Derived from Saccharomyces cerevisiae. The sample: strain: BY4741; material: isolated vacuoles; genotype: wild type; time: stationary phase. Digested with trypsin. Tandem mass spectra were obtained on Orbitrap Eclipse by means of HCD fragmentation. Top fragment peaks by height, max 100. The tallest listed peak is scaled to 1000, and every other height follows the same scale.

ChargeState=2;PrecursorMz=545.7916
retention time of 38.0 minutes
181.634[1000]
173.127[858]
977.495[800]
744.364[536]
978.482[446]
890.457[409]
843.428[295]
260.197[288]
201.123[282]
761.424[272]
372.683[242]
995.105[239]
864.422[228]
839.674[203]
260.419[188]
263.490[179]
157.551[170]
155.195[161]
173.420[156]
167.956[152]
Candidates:
#1 ISETWVDIK (confidence 98%)
Modifications: none; Calculated monoisotopic mass: 1089.5706 Da; Precursor mass error: -1.8 ppm; Bonds covered: 4 of 8; Protein match: Vacuolar membrane-associated protein IML1 (IML1, P47170); Position in protein: 844-852; Protein's organism: Saccharomyces cerevisiae; Order taken from the database: T4-D7, I8-K9
Marked peaks: 173.127 a2+, 201.123 b2+, 260.197 y2+, 761.424 y6+, 890.457 y7+, 977.495 y8+